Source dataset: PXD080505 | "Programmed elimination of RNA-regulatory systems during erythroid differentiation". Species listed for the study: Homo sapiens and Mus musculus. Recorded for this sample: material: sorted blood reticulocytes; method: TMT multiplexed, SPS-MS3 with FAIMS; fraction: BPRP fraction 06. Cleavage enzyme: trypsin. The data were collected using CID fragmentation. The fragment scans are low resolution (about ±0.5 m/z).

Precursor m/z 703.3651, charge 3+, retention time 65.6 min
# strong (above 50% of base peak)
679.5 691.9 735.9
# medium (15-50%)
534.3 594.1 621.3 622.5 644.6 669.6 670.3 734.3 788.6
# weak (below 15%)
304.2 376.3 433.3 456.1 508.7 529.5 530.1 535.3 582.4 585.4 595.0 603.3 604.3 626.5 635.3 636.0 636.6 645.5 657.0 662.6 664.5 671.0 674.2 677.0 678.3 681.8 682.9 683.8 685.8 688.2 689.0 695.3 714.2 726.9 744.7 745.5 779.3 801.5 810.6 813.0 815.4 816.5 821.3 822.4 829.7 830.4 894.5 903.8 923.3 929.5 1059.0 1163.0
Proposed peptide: [TMT6plex]-LEELTLEETSISTEER 90%
Chemical formula: C86[13C]4H151N20[15N]O36
Mass error: -0.0 ppm
Explained intensity: 26%
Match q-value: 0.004
Organism: Mus musculus
Neutral mass: 2107.073 Da
Fragment ions:
304.2	y2+
433.3	y3+
534.3	y4+
535.3	y4+ M+1
594.1	b8++
603.3	y5-H2O+
621.3	y5+
644.6	b9++
689.0	y12-H2O++
734.3	y6+
744.7	b11++
815.4	b5+
816.5	b5+ M+1
821.3	y7+
822.4	y7+ M+1
829.7	b13-H2O++